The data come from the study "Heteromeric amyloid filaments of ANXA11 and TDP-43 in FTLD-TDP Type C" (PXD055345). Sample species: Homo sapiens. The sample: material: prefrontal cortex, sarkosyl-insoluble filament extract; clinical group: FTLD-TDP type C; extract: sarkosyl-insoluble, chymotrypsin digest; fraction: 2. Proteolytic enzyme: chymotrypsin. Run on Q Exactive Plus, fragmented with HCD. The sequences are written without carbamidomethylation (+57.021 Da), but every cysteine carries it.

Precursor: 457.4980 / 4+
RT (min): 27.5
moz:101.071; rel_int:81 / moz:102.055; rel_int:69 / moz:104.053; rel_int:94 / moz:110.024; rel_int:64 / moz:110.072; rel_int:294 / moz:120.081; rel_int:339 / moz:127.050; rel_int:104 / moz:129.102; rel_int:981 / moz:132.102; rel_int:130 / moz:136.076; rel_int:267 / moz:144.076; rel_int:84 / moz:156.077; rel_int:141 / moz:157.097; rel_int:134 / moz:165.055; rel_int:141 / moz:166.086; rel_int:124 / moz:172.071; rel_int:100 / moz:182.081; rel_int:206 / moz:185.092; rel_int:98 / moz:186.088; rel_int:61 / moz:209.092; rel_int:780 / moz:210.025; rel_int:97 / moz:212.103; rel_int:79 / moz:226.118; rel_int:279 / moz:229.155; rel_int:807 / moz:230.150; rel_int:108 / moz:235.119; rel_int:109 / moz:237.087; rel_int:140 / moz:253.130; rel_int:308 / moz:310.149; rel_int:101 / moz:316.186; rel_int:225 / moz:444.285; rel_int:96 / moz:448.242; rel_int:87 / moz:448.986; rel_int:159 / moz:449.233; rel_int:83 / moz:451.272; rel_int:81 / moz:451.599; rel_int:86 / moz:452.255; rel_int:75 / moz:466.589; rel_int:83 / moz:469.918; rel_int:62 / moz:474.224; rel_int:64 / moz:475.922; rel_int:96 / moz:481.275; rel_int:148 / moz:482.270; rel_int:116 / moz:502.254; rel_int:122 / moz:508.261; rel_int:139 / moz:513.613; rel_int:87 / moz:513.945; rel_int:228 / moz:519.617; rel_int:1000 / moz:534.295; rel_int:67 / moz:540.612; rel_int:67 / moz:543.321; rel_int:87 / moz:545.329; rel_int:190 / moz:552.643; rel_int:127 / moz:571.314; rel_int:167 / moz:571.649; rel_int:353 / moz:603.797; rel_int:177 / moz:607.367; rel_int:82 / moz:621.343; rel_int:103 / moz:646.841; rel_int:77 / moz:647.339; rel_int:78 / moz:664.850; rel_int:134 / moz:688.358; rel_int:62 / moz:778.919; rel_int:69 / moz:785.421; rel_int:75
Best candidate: NGVDNNKNKGQLTKSPL
Confidence in the match: firm, 99%
Chemical formula: C76H131N25O27
Calculated mass: 1825.9646 Da
Error: -0.9 ppm
Explained intensity: 34%
Bond coverage: 11 of 16
Protein: Septin-7 (SEPTIN7, Q16181)
Location: 320-336
Species: Homo sapiens
What each peak is: y1 +L = 132.102 | y2 +P = 229.155 | y3 +S = 316.186 | y4 +K = 444.285 | y5 +T = 545.329 | y10(2+) = 543.321 | y11(2+) +K = 607.367 | y13(3+) +NN = 481.275 | y14(2+) +D = 778.919 | y14(3+) = 519.617 | y15(3+) +V = 552.643 | y16(3+) +G = 571.649 | b2 +NG = 172.071 | b3-H2O = 253.130 | a2 = 144.076 | imm Q = 101.071